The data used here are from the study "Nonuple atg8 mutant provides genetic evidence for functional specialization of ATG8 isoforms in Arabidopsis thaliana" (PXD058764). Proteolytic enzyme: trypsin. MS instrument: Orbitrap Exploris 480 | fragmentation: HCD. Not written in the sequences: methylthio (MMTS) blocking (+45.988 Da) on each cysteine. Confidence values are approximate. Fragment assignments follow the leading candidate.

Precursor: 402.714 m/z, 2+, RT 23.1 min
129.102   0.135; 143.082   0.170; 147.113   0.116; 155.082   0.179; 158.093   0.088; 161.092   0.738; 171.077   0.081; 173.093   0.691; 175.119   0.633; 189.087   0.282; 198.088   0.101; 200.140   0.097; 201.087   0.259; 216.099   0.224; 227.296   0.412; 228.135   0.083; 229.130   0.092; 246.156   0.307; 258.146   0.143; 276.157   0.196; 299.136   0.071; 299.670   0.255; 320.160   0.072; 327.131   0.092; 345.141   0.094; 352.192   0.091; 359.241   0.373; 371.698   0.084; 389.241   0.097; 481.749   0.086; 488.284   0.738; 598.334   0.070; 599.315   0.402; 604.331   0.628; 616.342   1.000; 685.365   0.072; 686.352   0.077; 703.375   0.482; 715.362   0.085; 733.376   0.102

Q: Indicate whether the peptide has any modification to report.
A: None.

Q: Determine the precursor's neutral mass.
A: 803.413 Da, i.e. (m/z − 1.00728) × 2.

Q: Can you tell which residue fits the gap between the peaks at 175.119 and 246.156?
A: Measured gap 71.037 versus residue mass 71.037: a match to alanine (A).

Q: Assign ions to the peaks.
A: 158.093 [y1-17] | 161.092 [a2] | 171.077 [b2-18] | 175.119 [y1] | 189.087 [b2] | 198.088 [int SQ-18] | 216.099 [int SQ] | 229.130 [y2-17] | 246.156 [y2] | 299.136 [b3-18] | 299.670 [y5-18(2+)] | 327.131 [int SQE-18] | 345.141 [int SQE] | 352.192 [y6(2+)] | 359.241 [y3] | 488.284 [y4] | 598.334 [y5-18] | 599.315 [y5-17] | 616.342 [y5] | 685.365 [y6-18] | 686.352 [y6-17] | 703.375 [y6]

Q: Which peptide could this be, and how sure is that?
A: TSQELAR (prob. 0.99)

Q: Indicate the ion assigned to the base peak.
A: m/z 616.342 is y5: the last 5 residues (QELAR), charge 1+.

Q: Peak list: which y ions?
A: y1, y2, y3, y4, y5 and y6.

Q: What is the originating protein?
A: ISWI chromatin-remodeling complex ATPase CHR11 (CHR11, Q8RWY3), residues 990 to 996 (not unique: other genes encoding it, 2).

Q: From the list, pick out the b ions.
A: b2.